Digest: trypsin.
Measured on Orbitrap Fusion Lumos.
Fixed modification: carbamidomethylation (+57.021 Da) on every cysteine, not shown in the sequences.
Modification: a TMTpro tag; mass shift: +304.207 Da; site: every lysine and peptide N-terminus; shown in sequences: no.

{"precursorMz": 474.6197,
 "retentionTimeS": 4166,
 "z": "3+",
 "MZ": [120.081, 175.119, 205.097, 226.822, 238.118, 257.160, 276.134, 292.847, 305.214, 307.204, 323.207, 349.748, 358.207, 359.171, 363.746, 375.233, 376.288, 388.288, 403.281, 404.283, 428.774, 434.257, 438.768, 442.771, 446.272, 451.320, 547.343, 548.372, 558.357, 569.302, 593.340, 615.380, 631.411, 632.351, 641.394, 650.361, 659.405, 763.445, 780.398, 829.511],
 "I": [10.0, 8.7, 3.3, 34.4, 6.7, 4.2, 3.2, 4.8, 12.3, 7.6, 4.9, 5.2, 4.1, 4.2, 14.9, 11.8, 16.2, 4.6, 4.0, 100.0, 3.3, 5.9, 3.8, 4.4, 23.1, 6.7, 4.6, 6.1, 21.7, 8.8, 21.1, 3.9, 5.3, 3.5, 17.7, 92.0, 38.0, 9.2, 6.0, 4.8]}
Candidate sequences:
  VPGTIGFATVR, probability 0.99
Modified residues: only the fixed ones; Chemical formula: C59[13C]7H109N15[15N]2O17; Monoisotopic mass: 1420.8363 Da; Error: +0.7 ppm; Intensity explained: 74%; Bonds covered: 8 of 10
Explained peaks: {"b1": 404.283, "y6": 650.361, "b4": 659.405, "y4": 446.272, "b3": 558.357, "y5": 593.340, "b4-H2O": 641.394, "a1": 376.288, "tag ion": 305.214, "y3": 375.233, "imm. F": 120.081, "y7": 763.445, "y1": 175.119, "a4": 631.411, "b6": 829.511, "y2-NH3": 257.160, "y3-NH3": 358.207, "y6-H2O": 632.351, "int(GF)": 205.097, "int(GFA)": 276.134}